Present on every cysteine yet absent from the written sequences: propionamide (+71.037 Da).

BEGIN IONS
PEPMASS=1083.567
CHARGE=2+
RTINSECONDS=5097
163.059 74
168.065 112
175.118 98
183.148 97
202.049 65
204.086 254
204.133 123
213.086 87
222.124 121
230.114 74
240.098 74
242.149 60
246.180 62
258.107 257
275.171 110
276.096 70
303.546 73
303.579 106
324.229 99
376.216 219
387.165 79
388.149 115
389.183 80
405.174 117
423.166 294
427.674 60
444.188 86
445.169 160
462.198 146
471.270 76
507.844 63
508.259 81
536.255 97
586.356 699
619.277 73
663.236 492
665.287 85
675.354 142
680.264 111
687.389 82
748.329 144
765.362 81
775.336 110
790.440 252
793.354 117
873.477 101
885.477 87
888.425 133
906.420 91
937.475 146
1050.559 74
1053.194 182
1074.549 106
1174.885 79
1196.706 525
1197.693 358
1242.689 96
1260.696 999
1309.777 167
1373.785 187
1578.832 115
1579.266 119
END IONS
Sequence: QEFGW(diox)ILPLLM(ox)GFPLTAGK
Confidence: high, 90%
Modifications: dioxidation on W5 and oxidation on M11 | Formula: C103H156N22O27S | Calculated monoisotopic mass: 2165.1231 Da | Backbone bonds with an ion: 13 of 18 | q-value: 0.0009 | Protein match: Carboxylic ester hydrolase (BREH1, Q5MYB8) | Position in protein: 352-370 | Taxon: Bos taurus | Neutral mass: 2165.119 Da | Stretches of unproven order: Q1-E2, P8-L9, G12-F13, P14-L15, G18-K19
Ions assigned:
- 204.133: y_2
- 275.171: y_3
- 376.216: y_4
- 586.356: y_6
- 790.440: y_8
- 937.475: y_9
- 1050.559: y_10
- 1260.696: y_12
- 1373.785: y_13
- 687.389: y_13++
- 258.107: b_2
- 405.174: b_3
- 462.198: b_4
- 680.264: b_5
- 793.354: b_6
- 906.420: b_7
- 873.477: y_9-CH4SO
- 1242.689: y_12-H2O
- 1309.777: y_13-CH4SO
- 240.098: b_2-H2O
- 387.165: b_3-H2O
- 388.149: b_3-NH3
- 444.188: b_4-H2O
- 445.169: b_4-NH3
- 663.236: b_5-NH3
- 775.336: b_6-H2O
- 888.425: b_7-H2O
- 230.114: a_2
- 1074.549: parent-H2O++
- 276.096: int GW(diox)
- 324.229: int ILP
- 389.183: int GW(diox)I
- 423.166: int FGW(diox)
- 675.354: int PLLM(ox)GF

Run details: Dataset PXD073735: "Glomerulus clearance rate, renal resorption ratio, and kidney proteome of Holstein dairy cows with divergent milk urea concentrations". The sample was taken from Bos taurus. The sample: strain: German Holstein; material: kidney cortex and medulla; medium: total mixed ration, 15% crude protein. Proteolysis: trypsin. The mass spectrometer was Q Exactive HF.